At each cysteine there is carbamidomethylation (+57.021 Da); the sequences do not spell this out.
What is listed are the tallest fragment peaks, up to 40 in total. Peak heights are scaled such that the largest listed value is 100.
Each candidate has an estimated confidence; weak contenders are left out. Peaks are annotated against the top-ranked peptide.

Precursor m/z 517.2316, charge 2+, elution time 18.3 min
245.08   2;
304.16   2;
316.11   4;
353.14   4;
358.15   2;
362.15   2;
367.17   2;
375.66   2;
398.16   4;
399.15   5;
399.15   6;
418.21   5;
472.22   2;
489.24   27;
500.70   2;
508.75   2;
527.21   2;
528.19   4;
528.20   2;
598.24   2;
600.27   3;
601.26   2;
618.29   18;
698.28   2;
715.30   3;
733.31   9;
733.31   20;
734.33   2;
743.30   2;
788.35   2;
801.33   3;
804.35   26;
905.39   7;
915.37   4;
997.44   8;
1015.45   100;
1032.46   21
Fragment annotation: 304.16 -> y2; 418.21 -> y3; 489.24 -> y4; 618.29 -> y5; 733.31 -> y6; 367.17 -> y6++; 804.35 -> y7; 905.39 -> y8; 472.22 -> y4-NH3; 600.27 -> y5-H2O; 601.26 -> y5-NH3; 715.30 -> y6-H2O; 358.15 -> y6-H2O++; 398.16 -> b4-H2O; 399.15 -> b4-NH3; 527.21 -> b5-H2O; 528.19 -> b5-NH3; 598.24 -> b6-H2O; 316.11 -> ADE internal
Proposed peptide: QTADEANER (99%)
Chemical formula: C39H64N14O19
Observed mass: 1032.449 Da

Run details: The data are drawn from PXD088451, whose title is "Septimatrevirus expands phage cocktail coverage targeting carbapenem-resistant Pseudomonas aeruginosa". Protease: trypsin. MS used: timsTOF HT.